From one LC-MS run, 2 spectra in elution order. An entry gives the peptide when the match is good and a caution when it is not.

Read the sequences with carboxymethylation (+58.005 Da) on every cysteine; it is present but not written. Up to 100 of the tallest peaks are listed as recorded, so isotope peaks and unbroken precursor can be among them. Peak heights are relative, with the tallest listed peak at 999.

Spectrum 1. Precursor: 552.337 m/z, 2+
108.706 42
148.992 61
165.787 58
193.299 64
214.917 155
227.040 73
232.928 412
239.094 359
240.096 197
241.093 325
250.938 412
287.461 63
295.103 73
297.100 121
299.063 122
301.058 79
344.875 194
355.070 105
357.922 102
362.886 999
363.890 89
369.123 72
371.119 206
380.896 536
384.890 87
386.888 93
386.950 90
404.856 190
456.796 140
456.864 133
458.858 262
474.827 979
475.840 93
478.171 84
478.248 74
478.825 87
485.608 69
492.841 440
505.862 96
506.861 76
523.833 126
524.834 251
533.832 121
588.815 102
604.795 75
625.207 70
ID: unidentified

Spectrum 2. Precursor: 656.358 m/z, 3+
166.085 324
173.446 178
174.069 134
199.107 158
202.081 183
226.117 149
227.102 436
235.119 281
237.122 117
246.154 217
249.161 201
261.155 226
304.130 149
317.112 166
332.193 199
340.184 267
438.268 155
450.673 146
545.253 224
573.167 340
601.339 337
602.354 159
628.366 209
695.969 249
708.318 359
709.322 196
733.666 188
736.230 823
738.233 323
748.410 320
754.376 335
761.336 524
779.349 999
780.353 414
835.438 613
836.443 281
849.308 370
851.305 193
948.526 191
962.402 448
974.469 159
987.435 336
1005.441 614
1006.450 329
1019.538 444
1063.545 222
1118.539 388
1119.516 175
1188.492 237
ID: GLKSLEYLDLSFNQIAR
ID confidence: probable
Protein match: Lumican (LUM, P51884)
Assignments:
246.154 → y2
601.339 → y5
748.410 → y6
835.438 → y7
948.526 → y8
1063.545 → y9
628.366 → b6
1019.538 → b9
836.443 → y7 13C

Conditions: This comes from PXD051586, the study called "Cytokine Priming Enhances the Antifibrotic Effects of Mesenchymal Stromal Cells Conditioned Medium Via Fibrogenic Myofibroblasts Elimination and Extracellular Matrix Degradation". Organism(s): Homo sapiens. Conditioned medium concentrated on 3 kDa filters, protein quantified by Bradford, trypsin digestion; label-free LC-MS/MS on Ultimate 3000 HPLC with Orbitrap Fusion; Mascot search against human SwissProt. Conditions of this sample: strain: adipose-derived mesenchymal stromal cells; material: conditioned medium; treatment: none (resting); extract: proteins retained on 3 kDa filter. The peptides come from proteins digested with trypsin. Measured on Orbitrap Fusion.